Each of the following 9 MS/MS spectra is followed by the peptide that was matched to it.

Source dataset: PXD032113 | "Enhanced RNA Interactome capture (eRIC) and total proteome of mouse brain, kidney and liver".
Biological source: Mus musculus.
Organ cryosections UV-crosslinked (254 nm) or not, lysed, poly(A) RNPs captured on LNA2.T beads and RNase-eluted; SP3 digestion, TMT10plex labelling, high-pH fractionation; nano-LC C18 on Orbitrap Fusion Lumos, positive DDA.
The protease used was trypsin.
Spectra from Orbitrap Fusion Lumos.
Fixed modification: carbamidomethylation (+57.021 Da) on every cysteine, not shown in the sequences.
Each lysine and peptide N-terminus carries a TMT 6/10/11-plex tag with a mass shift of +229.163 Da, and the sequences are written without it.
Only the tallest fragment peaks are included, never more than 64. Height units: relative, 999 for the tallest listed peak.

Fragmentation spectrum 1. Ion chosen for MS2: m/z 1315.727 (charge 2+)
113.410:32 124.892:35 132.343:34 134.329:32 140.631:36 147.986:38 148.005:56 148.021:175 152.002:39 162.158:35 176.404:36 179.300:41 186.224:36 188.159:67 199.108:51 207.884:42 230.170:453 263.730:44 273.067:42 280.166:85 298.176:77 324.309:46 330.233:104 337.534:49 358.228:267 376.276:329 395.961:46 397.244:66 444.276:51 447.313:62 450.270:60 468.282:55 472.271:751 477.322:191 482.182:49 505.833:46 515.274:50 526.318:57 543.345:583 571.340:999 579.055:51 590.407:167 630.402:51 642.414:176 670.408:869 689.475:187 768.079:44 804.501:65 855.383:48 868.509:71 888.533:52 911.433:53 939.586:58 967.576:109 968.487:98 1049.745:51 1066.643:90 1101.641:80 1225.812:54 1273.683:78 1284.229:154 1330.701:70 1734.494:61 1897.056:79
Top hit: QNVVPTVVAVGGDVDM(ox)DVLTK
Confidence: near certain
Matched peaks:
y1: 376.276
y2: 477.322
y3: 590.407
y4: 689.475
y5: 804.501
b1: 358.228
b2: 472.271
b3: 571.340
b4: 670.408
b6: 868.509
b7: 967.576
b8: 1066.643
y8-CH4SO: 1101.641
y10-CH4SO: 1273.683
y11-CH4SO: 1330.701
y17-CH4SO: 1897.056
a1: 330.233
a2: 444.276
a3: 543.345
a4: 642.414
a7: 939.586
internal-PT: 199.108
internal-VPT-H2O: 280.166
internal-VPT: 298.176
internal-VVPT: 397.244
internal-PTVVA: 468.282
whole tag: 230.170

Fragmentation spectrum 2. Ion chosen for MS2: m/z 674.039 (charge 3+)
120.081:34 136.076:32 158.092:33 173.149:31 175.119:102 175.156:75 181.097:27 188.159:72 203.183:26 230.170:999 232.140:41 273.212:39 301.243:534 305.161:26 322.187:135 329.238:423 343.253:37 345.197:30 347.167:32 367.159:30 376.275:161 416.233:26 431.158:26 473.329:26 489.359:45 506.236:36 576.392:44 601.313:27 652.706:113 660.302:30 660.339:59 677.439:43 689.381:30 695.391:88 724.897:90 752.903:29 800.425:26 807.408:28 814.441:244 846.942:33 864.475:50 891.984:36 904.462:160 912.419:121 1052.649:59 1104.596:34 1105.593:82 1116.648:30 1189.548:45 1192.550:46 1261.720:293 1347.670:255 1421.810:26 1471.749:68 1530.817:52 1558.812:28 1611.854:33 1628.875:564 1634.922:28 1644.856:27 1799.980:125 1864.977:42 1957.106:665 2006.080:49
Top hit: VPM(ox)ADKPGNTVNFR
Confidence: very likely
Matched peaks:
y1: 175.119
y2: 322.187
y7: 807.408
y8: 904.462
y9: 1261.720
b1: 329.238
b6: 1116.648
y1-NH3: 158.092
y2-NH3: 305.161
y12-CH4SO: 1530.817
b5-CH4SO: 695.391
b6-CH4SO: 1052.649
b10-CH4SO: 1421.810
b12-CH4SO: 1634.922
a1: 301.243
prec-CH4SO³⁺: 652.706
internal-PM(ox)AD: 431.158
immonium F: 120.081
whole tag: 230.170

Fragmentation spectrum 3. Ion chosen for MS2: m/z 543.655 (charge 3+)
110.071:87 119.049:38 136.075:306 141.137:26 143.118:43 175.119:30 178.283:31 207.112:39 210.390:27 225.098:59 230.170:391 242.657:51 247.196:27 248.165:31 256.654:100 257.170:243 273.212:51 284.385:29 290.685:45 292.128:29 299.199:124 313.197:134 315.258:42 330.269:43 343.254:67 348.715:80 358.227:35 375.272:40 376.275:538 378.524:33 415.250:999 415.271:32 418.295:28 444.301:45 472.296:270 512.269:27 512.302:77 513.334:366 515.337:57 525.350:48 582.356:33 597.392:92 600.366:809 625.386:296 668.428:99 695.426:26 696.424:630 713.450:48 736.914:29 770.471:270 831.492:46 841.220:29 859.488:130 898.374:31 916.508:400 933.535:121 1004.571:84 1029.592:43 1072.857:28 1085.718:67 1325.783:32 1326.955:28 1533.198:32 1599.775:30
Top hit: ANPLAYGISHK
Confidence: near certain
Matched peaks:
y1: 376.275
y2: 513.334
y2²⁺: 257.170
y3: 600.366
y4: 713.450
y5: 770.471
y6: 933.535
y7: 1004.571
b2: 415.250
b3: 512.302
b4: 625.386
b5: 696.424
b6: 859.488
b7: 916.508
b8: 1029.592
y3-H2O: 582.356
y4-NH3²⁺: 348.715
a1: 273.212
a4: 597.392
a5: 668.428
a6: 831.492
internal-SH: 225.098
internal-AYG: 292.128
immonium H: 110.071
immonium Y: 136.075
whole tag: 230.170

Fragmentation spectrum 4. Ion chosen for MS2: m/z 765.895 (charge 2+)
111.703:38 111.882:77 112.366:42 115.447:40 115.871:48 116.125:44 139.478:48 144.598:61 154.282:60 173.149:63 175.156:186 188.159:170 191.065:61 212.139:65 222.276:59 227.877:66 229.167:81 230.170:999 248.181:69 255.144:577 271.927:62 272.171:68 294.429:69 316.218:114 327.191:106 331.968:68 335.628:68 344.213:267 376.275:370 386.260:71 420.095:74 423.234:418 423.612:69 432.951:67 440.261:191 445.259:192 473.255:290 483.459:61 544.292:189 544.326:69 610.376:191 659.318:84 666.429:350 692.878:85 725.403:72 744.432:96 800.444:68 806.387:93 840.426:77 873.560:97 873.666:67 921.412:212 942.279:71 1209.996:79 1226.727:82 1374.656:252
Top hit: NEAFDDSFK
Confidence: near certain
Matched peaks:
y1: 376.275
y3: 610.376
y4: 725.403
y5: 840.426
b1: 344.213
b2: 473.255
b3: 544.292
b5: 806.387
b6: 921.412
a1: 316.218
a2: 445.259
whole tag: 230.170

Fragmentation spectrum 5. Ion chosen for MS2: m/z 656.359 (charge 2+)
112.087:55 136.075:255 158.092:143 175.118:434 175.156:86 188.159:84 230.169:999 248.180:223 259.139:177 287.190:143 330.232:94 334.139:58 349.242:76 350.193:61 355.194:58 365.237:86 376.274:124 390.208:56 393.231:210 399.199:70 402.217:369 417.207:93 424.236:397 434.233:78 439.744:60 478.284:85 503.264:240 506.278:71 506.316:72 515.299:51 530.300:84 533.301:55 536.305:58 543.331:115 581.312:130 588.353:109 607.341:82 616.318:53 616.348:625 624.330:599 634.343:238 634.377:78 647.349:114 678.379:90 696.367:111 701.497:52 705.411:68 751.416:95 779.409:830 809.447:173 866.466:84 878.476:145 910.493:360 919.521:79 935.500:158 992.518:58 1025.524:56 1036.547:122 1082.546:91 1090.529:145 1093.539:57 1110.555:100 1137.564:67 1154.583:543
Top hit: GDTLYVGTTR
Confidence: near certain
Matched peaks:
y1: 175.118
y4: 434.233
y5: 533.301
y6: 696.367
y7: 809.447
y8: 910.493
y9: 1025.524
b1: 287.190
b2: 402.217
b3: 503.264
b4: 616.348
b5: 779.409
b6: 878.476
b7: 935.500
b8: 1036.547
y1-NH3: 158.092
y2-NH3: 259.139
y4-NH3: 417.207
a4: 588.353
a5: 751.416
prec-H2O²⁺: 647.349
immonium R-NH3: 112.087
immonium Y: 136.075
whole tag: 230.169

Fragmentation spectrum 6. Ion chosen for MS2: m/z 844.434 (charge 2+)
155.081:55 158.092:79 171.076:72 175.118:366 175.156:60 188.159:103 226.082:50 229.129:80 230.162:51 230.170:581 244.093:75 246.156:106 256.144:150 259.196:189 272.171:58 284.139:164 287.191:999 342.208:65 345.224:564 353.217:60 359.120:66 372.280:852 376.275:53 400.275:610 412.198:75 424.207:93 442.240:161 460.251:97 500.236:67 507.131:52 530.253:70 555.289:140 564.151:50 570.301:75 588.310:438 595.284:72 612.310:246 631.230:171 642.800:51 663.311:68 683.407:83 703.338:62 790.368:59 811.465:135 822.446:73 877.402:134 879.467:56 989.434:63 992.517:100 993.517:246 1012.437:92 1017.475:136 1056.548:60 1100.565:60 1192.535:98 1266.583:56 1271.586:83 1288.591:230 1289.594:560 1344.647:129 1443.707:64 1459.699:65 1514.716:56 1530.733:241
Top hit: GLPWQSSDQDVAR
Confidence: near certain
Matched peaks:
y1: 175.118
y2: 246.156
y3: 345.224
y4: 460.251
y5: 588.310
y6: 703.338
y7: 790.368
y8: 877.402
y11: 1288.591
b1: 287.191
b2: 400.275
b4: 683.407
b5: 811.465
b8: 1100.565
y1-NH3: 158.092
y2-NH3: 229.129
y4-H2O: 442.240
y5-H2O: 570.301
a1: 259.196
a2: 372.280
internal-DQ: 244.093
internal-PW-CO: 256.144
internal-PW: 284.139
internal-DQD: 359.120
internal-PWQ: 412.198
whole tag: 230.170

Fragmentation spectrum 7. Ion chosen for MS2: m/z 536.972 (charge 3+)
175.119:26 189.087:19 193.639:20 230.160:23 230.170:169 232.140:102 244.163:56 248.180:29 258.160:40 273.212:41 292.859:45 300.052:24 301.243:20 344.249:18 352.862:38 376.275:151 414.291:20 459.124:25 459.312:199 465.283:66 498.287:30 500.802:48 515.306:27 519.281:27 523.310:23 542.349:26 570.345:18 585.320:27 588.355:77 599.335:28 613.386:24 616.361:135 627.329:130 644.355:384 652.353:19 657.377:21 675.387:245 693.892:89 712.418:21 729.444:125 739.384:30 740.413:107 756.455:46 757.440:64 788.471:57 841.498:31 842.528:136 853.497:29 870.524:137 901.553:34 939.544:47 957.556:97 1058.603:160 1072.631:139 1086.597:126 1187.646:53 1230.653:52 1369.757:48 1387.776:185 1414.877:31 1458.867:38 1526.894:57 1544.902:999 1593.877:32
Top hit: REEILSEM(ox)K
Confidence: near certain
Matched peaks:
y1: 376.275
y2: 523.310
y3: 652.353
y4: 739.384
b1²⁺: 193.639
b2²⁺: 258.160
b3: 644.355
b4: 757.440
b5: 870.524
b6: 957.556
b7: 1086.597
y2-CH4SO: 459.312
y3-CH4SO: 588.355
y4-CH4SO: 675.387
y5-CH4SO: 788.471
y6-CH4SO: 901.553
b2-NH3: 498.287
b3-NH3: 627.329
b4-NH3: 740.413
b5-NH3: 853.497
b6-H2O: 939.544
a3: 616.361
a4: 729.444
a5: 842.528
a7: 1058.603
whole tag: 230.170

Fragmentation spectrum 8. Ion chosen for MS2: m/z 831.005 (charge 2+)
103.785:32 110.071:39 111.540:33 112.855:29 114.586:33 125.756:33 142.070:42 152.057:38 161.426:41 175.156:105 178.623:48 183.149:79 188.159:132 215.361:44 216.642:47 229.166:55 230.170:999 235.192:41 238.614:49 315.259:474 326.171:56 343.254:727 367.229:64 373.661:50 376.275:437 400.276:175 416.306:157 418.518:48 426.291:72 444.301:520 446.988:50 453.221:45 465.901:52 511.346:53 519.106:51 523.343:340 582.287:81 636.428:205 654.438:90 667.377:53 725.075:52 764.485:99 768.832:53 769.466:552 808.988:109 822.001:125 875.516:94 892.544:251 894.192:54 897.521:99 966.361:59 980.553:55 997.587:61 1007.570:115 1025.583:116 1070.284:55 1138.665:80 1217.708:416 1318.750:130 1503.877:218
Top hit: LTPLDQQLFK
Confidence: near certain
Matched peaks:
y1: 376.275
y2: 523.343
y3: 636.428
y4: 764.485
y5: 892.544
y6: 1007.570
y8: 1217.708
y9: 1318.750
b1: 343.254
b2: 444.301
b4: 654.438
b5: 769.466
b6: 897.521
b7: 1025.583
b8: 1138.665
y5-NH3: 875.516
b2-H2O: 426.291
a1: 315.259
a2: 416.306
a7: 997.587
prec-H2O²⁺: 822.001
internal-PLD: 326.171
internal-PLDQQ: 582.287
whole tag: 230.170

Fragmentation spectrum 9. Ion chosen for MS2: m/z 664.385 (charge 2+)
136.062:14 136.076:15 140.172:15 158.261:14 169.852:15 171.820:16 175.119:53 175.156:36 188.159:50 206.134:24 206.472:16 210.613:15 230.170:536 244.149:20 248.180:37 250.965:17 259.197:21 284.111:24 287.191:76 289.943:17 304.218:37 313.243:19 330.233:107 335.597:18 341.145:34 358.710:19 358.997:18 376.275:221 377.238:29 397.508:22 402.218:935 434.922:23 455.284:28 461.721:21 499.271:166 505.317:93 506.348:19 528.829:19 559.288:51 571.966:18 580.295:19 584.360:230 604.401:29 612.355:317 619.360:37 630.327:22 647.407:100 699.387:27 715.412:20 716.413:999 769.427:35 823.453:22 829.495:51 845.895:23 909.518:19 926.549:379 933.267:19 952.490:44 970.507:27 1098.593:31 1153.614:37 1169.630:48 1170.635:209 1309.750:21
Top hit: GDPIPNEK
Confidence: near certain
Matched peaks:
y1: 376.275
y2: 505.317
y3: 619.360
y4: 716.413
y4²⁺: 358.710
y5: 829.495
y6: 926.549
b1: 287.191
b2: 402.218
b3: 499.271
b4: 612.355
b6: 823.453
b7: 952.490
y4-NH3: 699.387
y6-NH3: 909.518
a1: 259.197
a4: 584.360
internal-PNE: 341.145
whole tag: 230.170